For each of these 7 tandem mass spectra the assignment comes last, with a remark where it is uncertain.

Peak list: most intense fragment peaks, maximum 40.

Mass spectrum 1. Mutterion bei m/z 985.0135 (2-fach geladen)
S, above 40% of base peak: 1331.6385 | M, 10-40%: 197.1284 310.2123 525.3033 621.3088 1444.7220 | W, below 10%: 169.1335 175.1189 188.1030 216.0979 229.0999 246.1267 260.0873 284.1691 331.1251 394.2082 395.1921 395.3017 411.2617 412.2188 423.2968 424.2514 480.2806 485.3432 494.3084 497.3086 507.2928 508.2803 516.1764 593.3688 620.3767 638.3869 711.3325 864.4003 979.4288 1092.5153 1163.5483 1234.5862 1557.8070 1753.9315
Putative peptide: NTPVLIPAAIDQDPYWR [99%]
Modified residues: none | Precursor mass error: +1.0 ppm | Matched intensity: 90% | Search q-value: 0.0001 | From protein: Tryptophan--tRNA ligase (trpS, A0A060HF15)
Identified fragments: 1331.6385 y11, 621.3088 y4, 310.2123 int PVL, 197.1284 int PV, 1444.7220 y12, 525.3033 b5, 620.3767 b6-H2O, 507.2928 b5-H2O, 1557.8070 y13, 169.1335 int PV-CO, 864.4003 y6, 423.2968 int PVLI, 412.2188 b4, 508.2803 b5-NH3, 216.0979 b2, 638.3869 b6, 1753.9315 y15, 979.4288 y7, 188.1030 a2, 395.1921 b4-NH3, 1092.5153 y8, 1163.5483 y9, 497.3086 a5, 1234.5862 y10, 394.2082 b4-H2O, 411.2617 int TPVL, 175.1189 y1

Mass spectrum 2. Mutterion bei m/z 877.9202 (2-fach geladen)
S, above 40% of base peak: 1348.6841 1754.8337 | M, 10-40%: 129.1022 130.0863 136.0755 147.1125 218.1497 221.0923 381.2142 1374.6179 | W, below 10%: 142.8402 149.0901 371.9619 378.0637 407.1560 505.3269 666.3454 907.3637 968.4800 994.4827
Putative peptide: YGADPSAVGRDAVDYAK [90%]
Modified residues: none | Precursor mass error: -0.7 ppm | Matched intensity: 90% | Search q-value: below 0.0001 | From protein: Signal recognition particle receptor FtsY (ftsY, A0A060HW94)
Identified fragments: 1754.8337 precursor, 1348.6841 y13, 129.1022 y1-H2O, 136.0755 immonium Y, 218.1497 y2, 147.1125 y1, 381.2142 y3, 1374.6179 b14, 221.0923 b2, 130.0863 y1-NH3, 407.1560 b4, 666.3454 y6

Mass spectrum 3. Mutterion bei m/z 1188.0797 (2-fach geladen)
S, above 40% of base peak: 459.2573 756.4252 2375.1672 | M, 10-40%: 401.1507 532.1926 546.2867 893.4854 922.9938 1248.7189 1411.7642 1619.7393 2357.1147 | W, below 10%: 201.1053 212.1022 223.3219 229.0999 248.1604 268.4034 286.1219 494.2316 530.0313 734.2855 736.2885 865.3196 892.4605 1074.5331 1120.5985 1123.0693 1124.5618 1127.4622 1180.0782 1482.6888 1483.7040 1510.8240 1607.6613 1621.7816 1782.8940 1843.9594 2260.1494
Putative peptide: MPGMDGFEVYKNIHPISPNTK [99%]
Modified residues: none | Precursor mass error: -0.1 ppm | Matched intensity: 85% | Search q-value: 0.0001 | From protein: Putative signal transduction response regulator, receiver domain (NVIE_0132, A0A060HFD6)
Identified fragments: 2375.1672 precursor, 756.4252 y7, 459.2573 y4, 546.2867 y5, 1619.7393 b14, 1411.7642 y12, 893.4854 y8, 1248.7189 y11, 401.1507 int PGMD, 532.1926 b5, 1843.9594 y16, 1120.5985 y10, 865.3196 b8, 286.1219 b3, 1483.7040 b13 isotope, 1482.6888 b13, 1510.8240 y13, 1127.4622 b10, 229.0999 b2, 212.1022 int PN, 248.1604 y2, 736.2885 b7, 201.1053 a2

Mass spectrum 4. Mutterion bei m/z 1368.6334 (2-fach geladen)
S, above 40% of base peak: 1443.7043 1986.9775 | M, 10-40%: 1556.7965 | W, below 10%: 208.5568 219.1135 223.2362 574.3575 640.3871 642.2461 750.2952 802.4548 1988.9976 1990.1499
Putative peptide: FADQAGC(cam)PDAFLPDNWEDINSILK [90%]
Modified residues: carbamidomethylation on C7 | Precursor mass error: -0.5 ppm | Matched intensity: 88% | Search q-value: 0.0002 | From protein: Ferritin, Dps family protein (dps3, A0A060HM71)
Identified fragments: 1443.7043 y12, 1986.9775 y17, 1556.7965 y13, 750.2952 b7, 574.3575 y5, 219.1135 b2, 802.4548 y7

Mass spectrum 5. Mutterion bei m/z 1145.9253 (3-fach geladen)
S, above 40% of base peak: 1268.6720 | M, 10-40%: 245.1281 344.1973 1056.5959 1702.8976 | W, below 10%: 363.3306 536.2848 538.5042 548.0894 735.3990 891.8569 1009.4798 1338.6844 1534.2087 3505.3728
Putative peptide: GYPFVTENGNIILDTVFSSIPDPEKAELELK [60%]
Identified fragments: 1268.6720 y11, 245.1281 int PF, 1056.5959 y9, 344.1973 int PFV, 1702.8976 y15

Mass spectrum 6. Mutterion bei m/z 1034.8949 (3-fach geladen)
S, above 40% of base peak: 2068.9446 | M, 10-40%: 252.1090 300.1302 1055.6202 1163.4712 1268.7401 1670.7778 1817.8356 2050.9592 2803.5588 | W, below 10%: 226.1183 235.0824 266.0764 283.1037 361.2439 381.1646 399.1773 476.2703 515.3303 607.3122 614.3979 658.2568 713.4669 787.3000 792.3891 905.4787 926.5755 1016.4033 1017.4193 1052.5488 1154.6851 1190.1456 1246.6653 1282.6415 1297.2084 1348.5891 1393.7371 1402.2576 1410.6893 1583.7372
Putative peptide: NGQPITLHAVFTNPSEKNVENVVVLQVR [90%]
Modified residues: none | Precursor mass error: +0.2 ppm | Matched intensity: 32% | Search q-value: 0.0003 | From protein: Uncharacterized protein (NVIE_003100, A0A060HCP5)
Identified fragments: 2803.5588 y25, 300.1302 b3, 1055.6202 y9, 1268.7401 y11, 926.5755 y8, 1402.2576 y25++, 1190.1456 y21++, 515.3303 y4, 283.1037 b3-NH3, 1393.7371 b13, 1154.6851 y10, 713.4669 y6, 614.3979 y5, 1297.2084 y23++, 1246.6653 y22++

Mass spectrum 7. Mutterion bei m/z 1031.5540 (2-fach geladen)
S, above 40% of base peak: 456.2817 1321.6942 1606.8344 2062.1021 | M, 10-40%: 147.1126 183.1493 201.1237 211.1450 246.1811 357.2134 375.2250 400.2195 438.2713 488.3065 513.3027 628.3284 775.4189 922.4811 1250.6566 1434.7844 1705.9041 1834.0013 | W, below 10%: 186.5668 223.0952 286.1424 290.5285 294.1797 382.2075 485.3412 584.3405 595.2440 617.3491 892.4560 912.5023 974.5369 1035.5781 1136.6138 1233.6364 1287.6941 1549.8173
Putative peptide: DIKVGDLANTIFGTEIEVK [99%]
Modified residues: none | Precursor mass error: -2.9 ppm | Matched intensity: 91% | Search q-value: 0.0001 | From protein: Uncharacterized protein (NVIE_016740, A0A060HS03)
Identified fragments: 1606.8344 y15, 2062.1021 precursor, 456.2817 b4, 1321.6942 y12, 246.1811 y2, 357.2134 b3, 1705.9041 y16, 1250.6566 y11, 922.4811 y8, 513.3027 b5, 775.4189 y7, 628.3284 b6, 1834.0013 y17, 147.1126 y1, 201.1237 a2, 375.2250 y3, 1434.7844 y13, 400.2195 int KVGD, 438.2713 b4-H2O, 488.3065 y4, 1136.6138 y10, 1035.5781 y9, 617.3491 y5, 1549.8173 y14, 1233.6364 y11-NH3, 1287.6941 b12

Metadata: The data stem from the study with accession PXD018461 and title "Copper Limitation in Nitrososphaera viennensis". The sample under study is from Nitrososphaera viennensis EN76. The study examines how the soil ammonia-oxidizing archaeon Nitrososphaera viennensis responds to copper limitation induced by the chelator TETA. Transcriptomics compared copper-limited and copper-replete cultures. Proteomics covered only two copper-limited cultures harvested on day 13, with no control proteomes. Proteolytic enzyme: trypsin. The instrument in this experiment was Q Exactive Plus. Charge deconvolution was applied to those fragments whose charge was readable.